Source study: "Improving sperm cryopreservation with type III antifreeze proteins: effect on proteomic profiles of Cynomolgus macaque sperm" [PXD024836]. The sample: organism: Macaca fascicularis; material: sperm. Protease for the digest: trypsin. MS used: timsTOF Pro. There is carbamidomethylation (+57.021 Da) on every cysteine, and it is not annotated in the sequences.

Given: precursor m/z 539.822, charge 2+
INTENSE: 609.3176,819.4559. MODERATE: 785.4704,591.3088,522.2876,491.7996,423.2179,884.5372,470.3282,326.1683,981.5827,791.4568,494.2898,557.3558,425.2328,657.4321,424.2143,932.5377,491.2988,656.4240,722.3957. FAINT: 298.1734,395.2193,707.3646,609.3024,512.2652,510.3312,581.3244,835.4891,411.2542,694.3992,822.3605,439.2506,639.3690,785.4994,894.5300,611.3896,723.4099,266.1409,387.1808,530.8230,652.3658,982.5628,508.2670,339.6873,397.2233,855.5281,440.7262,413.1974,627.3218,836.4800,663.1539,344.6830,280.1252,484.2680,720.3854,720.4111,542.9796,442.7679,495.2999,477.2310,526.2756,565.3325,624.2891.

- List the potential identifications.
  {"PPVEVSPLIK": "firm, 99%"}

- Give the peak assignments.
  m/z 470.3282: y4
m/z 557.3558: y5
m/z 656.4240: y6
m/z 785.4704: y7
m/z 884.5372: y8
m/z 442.7679: y8++
m/z 981.5827: y9
m/z 491.2988: y9++
m/z 423.2179: b4
m/z 522.2876: b5
m/z 609.3176: b6
m/z 819.4559: b8
m/z 932.5377: b9
m/z 591.3088: b6-H2O
m/z 494.2898: a5
m/z 581.3244: a6
m/z 791.4568: a8
m/z 530.8230: p-H2O++
m/z 298.1734: internal-SPL
m/z 326.1683: internal-PVE
m/z 411.2542: internal-SPLI
m/z 413.1974: internal-EVSP
m/z 425.2328: internal-PVEV
m/z 512.2652: internal-PVEVS

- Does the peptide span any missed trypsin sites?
  Zero missed sites.

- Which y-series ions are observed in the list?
  y4, y5, y6, y7, y8 and y9.

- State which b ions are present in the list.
  b4, b5, b6, b8 and b9.